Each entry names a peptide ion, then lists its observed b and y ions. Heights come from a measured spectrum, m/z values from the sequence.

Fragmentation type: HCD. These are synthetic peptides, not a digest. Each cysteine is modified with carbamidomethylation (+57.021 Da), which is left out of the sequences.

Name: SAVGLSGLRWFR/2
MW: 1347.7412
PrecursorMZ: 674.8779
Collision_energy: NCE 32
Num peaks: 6
159.076 400 b2+
175.119 999 y1+
258.145 200 b3+
315.166 400 b4+
508.267 200 y3+
1174.637 400 b11+

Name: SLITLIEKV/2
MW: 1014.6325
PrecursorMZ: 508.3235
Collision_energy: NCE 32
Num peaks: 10
118.086 150 y1+
201.123 999 b2+
246.181 260 y2+
314.207 150 b3+
375.224 210 y3+
415.255 120 b4+
488.308 310 y4+
601.392 250 y5+
702.440 889 y6+
815.524 729 y7+

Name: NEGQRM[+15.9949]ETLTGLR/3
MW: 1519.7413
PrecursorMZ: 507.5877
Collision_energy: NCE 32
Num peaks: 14
175.119 384 y1+
244.093 166 b2+
288.203 128 y2+
301.114 13 b3+
345.224 230 y3+
446.272 653 y4+
546.795 77 y9++
559.356 384 y5+
610.824 77 y10++
639.335 999 y11++
660.404 192 y6+
703.856 192 y12++
789.446 51 y7+
936.482 26 y8+

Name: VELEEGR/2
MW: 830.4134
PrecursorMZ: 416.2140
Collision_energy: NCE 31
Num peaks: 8
175.119 90 y1+
229.118 310 b2+
232.140 210 y2+
302.158 10 y5++
361.183 230 y3+
490.226 280 y4+
603.310 999 y5+
732.352 400 y6+

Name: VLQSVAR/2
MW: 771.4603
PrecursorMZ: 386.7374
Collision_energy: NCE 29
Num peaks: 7
175.119 190 y1+
213.160 140 b2+
246.156 80 y2+
345.224 80 y3+
432.257 480 y4+
560.315 999 y5+
673.399 220 y6+

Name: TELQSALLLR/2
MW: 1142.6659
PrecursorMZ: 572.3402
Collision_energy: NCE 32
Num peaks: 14
175.119 160 y1+
231.098 999 b2+
288.203 110 y2+
344.182 130 b3+
400.753 20 y7++
401.287 120 y3+
457.295 20 y8++
472.240 20 b4+
514.371 150 y4+
585.408 230 y5+
672.440 989 y6+
800.499 619 y7+
913.583 569 y8+
1042.625 20 y9+